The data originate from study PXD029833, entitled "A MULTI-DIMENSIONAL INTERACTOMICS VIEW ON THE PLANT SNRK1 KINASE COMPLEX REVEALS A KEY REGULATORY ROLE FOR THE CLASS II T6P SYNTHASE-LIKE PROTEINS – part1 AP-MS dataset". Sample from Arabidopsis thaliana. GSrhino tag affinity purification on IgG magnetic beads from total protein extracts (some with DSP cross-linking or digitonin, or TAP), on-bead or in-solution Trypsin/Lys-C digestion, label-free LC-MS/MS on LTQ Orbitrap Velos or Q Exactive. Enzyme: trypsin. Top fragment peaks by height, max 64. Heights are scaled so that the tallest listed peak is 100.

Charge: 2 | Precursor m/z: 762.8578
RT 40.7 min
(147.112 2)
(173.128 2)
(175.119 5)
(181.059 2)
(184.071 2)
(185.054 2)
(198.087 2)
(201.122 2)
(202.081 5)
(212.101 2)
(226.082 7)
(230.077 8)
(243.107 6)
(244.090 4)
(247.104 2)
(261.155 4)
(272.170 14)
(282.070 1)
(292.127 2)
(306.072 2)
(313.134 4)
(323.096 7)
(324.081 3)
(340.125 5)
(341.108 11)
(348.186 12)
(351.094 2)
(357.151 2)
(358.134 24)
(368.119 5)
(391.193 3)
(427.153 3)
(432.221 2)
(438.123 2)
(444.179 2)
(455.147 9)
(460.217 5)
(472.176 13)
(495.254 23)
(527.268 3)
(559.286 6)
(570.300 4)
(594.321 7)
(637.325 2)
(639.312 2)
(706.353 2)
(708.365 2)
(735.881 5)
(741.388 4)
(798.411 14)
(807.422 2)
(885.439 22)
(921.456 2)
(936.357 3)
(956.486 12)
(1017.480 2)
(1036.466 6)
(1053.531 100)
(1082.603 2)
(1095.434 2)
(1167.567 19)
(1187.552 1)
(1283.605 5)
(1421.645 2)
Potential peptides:
1. NDQNPASGFVFSNK | 99%
Modified residues: none; Molecular formula: C66H97N19O23; Monoisotopic mass: 1523.7005 Da; Precursor error: +0.4 ppm; Share of listed intensity explained: 74%; Cleavages seen: 12 of 13; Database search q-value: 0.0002; Precursor neutral mass: 1523.701 Da; Order taken from the database: N1-D2
Assignments:
y1 147.112
a2 202.081
int NP 212.101
b2 230.077
int QN 243.107
int DQ 244.090
y2 261.155
int SGF 292.127
b3-H2O 340.125
b3-NH3 341.108
y3 348.186
b3 358.134
y7-NH3²⁺ 391.193
a4 444.179
b4-NH3 455.147
int PASGF 460.217
b4 472.176
y4 495.254
y10²⁺ 527.268
int PASGFV 559.286
y5 594.321
y12-H2O²⁺ 639.312
y6 741.388
y7 798.411
y8 885.439
y9 956.486
y10 1053.531
y11 1167.567